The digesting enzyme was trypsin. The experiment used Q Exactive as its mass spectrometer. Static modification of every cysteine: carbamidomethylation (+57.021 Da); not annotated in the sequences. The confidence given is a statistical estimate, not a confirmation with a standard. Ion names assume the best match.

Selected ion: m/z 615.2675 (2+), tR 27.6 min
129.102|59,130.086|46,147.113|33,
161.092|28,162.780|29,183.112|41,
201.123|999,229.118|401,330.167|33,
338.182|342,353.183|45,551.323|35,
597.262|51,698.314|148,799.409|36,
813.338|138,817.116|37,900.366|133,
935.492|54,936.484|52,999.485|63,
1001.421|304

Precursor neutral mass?
Evaluating 2 × (m/z − 1.00728) gives 1228.520 Da.

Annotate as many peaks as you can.
y2 +YR (338.182); y5 +SGD (597.262); y6 +T (698.314); y7 +D (813.338); y8 +S (900.366); y9 +T (1001.421); b2 +DI (229.118); b3 +T (330.167); a2 (201.123)

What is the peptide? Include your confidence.
1) DITSDTSGDYR: 99%

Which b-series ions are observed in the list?
b2 and b3.